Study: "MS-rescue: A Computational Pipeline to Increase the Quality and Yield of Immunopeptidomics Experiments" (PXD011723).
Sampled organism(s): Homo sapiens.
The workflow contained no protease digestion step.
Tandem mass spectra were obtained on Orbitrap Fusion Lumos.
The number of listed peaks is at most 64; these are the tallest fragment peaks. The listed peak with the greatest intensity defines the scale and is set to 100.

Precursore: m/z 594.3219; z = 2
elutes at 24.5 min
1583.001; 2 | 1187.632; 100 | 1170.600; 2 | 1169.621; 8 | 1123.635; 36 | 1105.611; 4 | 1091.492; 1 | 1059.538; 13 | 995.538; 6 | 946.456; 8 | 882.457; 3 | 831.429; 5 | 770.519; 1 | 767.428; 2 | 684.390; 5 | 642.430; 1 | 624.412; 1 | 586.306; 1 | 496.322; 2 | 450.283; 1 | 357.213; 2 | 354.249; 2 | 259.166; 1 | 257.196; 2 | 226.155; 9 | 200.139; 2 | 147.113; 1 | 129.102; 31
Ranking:
1) KIDM[Oxidation]PHRFK - 0.90
PTMs: oxidation on M4
Formula: C53H86N16O13S
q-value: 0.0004
Observed mass: 1186.629 Da
Peak labels:
147.113	y1
450.283	y3
684.390	y5
831.429	y6
946.456	y7
1059.538	y8
357.213	b3
129.102	y1-H2O
767.428	y6-CH4SO
882.457	y7-CH4SO
995.538	y8-CH4SO
1187.632	precursor